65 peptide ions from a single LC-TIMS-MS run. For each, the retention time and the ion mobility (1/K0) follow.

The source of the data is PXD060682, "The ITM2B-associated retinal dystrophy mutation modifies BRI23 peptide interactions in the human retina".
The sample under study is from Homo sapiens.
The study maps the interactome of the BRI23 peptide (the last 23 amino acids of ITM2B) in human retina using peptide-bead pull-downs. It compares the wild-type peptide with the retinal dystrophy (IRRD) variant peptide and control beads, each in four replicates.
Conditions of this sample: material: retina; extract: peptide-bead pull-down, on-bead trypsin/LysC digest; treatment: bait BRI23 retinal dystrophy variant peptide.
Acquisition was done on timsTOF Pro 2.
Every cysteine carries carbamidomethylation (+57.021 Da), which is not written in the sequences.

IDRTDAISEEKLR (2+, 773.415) RT 12.7 min; 1/K0 = 1.052
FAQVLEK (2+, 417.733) RT 14.4 min; 1/K0 = 0.758
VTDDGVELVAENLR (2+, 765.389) RT 32.9 min; 1/K0 = 1.033
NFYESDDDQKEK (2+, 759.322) RT 8.7 min; 1/K0 = 1.025
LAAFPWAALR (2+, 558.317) RT 40.4 min; 1/K0 = 0.862
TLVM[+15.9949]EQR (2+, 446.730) RT 11.6 min; 1/K0 = 0.791
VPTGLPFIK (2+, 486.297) RT 33.3 min; 1/K0 = 0.846
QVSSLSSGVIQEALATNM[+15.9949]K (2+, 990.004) RT 37.6 min; 1/K0 = 1.195
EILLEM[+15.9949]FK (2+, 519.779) RT 39.2 min; 1/K0 = 0.858
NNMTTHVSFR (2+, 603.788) RT 13.3 min; 1/K0 = 0.936
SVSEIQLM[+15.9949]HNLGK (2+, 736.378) RT 27.2 min; 1/K0 = 1.029
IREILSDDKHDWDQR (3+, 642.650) RT 15.8 min; 1/K0 = 0.879
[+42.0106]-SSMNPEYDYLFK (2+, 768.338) RT 37.9 min; 1/K0 = 1.031
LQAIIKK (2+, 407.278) RT 9.5 min; 1/K0 = 0.751
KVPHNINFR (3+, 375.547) RT 11.0 min; 1/K0 = 0.754
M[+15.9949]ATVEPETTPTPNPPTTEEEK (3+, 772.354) RT 16.3 min; 1/K0 = 0.928
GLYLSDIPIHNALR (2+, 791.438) RT 34.0 min; 1/K0 = 1.121
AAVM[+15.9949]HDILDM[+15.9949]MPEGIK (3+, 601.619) RT 38.7 min; 1/K0 = 0.815
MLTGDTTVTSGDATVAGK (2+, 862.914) RT 16.9 min; 1/K0 = 1.098
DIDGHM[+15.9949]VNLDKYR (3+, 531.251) RT 21.6 min; 1/K0 = 0.805
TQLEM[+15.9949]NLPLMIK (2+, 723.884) RT 39.7 min; 1/K0 = 1.036
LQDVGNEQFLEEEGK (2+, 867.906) RT 23.7 min; 1/K0 = 1.081
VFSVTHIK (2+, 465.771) RT 15.3 min; 1/K0 = 0.845
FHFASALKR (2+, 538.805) RT 15.8 min; 1/K0 = 0.898
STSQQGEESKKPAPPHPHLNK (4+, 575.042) RT 6.7 min; 1/K0 = 0.892
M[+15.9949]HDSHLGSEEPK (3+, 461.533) RT 5.3 min; 1/K0 = 0.789
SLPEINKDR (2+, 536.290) RT 11.4 min; 1/K0 = 0.883
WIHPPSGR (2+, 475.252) RT 12.4 min; 1/K0 = 0.853
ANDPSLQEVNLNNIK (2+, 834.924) RT 28.3 min; 1/K0 = 1.088
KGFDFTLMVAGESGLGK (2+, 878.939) RT 37.7 min; 1/K0 = 1.112
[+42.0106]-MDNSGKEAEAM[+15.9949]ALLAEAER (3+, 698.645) RT 40.3 min; 1/K0 = 0.990
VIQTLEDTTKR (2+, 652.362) RT 12.0 min; 1/K0 = 0.988
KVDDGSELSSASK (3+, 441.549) RT 7.3 min; 1/K0 = 0.756
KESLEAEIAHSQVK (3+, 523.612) RT 16.9 min; 1/K0 = 0.858
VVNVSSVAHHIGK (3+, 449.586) RT 15.1 min; 1/K0 = 0.771
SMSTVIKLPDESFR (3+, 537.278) RT 31.0 min; 1/K0 = 0.847
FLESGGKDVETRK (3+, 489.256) RT 8.4 min; 1/K0 = 0.776
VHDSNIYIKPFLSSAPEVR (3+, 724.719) RT 31.0 min; 1/K0 = 0.970
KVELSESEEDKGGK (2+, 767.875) RT 6.7 min; 1/K0 = 0.967
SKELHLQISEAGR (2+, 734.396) RT 15.0 min; 1/K0 = 1.011
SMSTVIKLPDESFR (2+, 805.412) RT 31.0 min; 1/K0 = 1.087
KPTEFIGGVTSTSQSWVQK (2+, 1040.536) RT 27.1 min; 1/K0 = 1.213
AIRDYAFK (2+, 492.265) RT 14.3 min; 1/K0 = 0.866
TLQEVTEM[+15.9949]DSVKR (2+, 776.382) RT 17.9 min; 1/K0 = 1.064
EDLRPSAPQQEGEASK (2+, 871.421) RT 9.3 min; 1/K0 = 1.075
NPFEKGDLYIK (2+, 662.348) RT 22.6 min; 1/K0 = 0.981
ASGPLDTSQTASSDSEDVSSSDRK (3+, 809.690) RT 11.5 min; 1/K0 = 1.008
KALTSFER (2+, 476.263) RT 10.9 min; 1/K0 = 0.844
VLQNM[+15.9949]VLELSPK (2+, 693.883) RT 34.7 min; 1/K0 = 1.043
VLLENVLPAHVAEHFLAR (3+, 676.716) RT 38.5 min; 1/K0 = 0.955
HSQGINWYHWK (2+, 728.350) RT 23.1 min; 1/K0 = 1.035
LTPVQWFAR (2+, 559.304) RT 35.4 min; 1/K0 = 0.879
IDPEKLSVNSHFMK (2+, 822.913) RT 22.8 min; 1/K0 = 1.089
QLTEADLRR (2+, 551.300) RT 11.9 min; 1/K0 = 0.902
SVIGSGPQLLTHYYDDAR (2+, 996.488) RT 32.4 min; 1/K0 = 1.235
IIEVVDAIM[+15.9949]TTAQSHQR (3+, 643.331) RT 38.4 min; 1/K0 = 0.913
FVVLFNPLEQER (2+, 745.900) RT 40.5 min; 1/K0 = 1.019
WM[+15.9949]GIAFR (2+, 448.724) RT 33.4 min; 1/K0 = 0.780
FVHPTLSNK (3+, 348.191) RT 12.5 min; 1/K0 = 0.754
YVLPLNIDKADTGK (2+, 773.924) RT 29.4 min; 1/K0 = 1.066
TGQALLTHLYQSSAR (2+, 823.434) RT 27.2 min; 1/K0 = 1.142
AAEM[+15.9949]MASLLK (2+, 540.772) RT 31.0 min; 1/K0 = 0.867
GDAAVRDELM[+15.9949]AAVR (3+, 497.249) RT 28.0 min; 1/K0 = 0.833
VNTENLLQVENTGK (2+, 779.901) RT 24.8 min; 1/K0 = 1.037
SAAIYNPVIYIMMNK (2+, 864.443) RT 42.4 min; 1/K0 = 1.120